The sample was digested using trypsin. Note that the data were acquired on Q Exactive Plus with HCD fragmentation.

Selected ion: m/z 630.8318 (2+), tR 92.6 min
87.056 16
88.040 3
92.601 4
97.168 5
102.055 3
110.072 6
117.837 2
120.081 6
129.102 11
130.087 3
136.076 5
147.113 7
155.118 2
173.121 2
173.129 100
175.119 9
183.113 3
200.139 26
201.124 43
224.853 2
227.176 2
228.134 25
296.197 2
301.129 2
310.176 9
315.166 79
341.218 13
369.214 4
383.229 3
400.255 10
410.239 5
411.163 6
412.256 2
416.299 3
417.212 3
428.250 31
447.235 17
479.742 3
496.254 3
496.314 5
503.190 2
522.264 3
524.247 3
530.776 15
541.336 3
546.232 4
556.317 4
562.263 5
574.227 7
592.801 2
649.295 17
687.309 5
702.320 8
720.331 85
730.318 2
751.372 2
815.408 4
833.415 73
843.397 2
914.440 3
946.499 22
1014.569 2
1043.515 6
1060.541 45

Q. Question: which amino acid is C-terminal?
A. Lysine (K).

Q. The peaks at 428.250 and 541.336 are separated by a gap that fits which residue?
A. The separation is 113.086, consistent with leucine or isoleucine (L/I) at residue mass 113.084.

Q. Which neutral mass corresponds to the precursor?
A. Neutral mass: 1259.649 Da; formula: (m/z − 1.00728) × 2.

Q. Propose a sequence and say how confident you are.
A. SINLIASDHYK
Estimated confidence: 0.99
Other possibilities: none

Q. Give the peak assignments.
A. 87.056 (imm(N)), 88.040 (imm(D)), 110.072 (imm(H)), 129.102 (y1-H2O), 130.087 (y1-NH3), 136.076 (imm(Y)), 147.113 (y1), 173.129 (a2), 183.113 (b2-H2O), 200.139 (int(IN-CO)), 201.124 (b2), 227.176 (int(LI)), 228.134 (int(IN)), 301.129 (int(HY)), 310.176 (y2), 315.166 (b3), 341.218 (int(INL)), 400.255 (a4), 410.239 (b4-H2O), 411.163 (int(ASDH)), 412.256 (int(NLIA)), 417.212 (y7++), 428.250 (b4), 447.235 (y3), 503.190 (int(SDHY)), 522.264 (y9-NH3++), 530.776 (y9++), 541.336 (b5), 562.263 (y4), 649.295 (y5), 702.320 (y6-H2O), 720.331 (y6), 815.408 (y7-H2O), 833.415 (y7), 946.499 (y8), 1043.515 (y9-NH3), 1060.541 (y9)

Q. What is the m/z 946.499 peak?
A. m/z 946.499 is due to y8, that is, the last 8 residues (LIASDHYK), charge 1+.

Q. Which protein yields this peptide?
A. RE51958p (CG6045, Q86NS1), residues 1070 to 1080 (not unique: other genes encoding it, 1).

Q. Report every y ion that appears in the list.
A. y1, y2, y3, y4, y5, y6, y7, y8 and y9.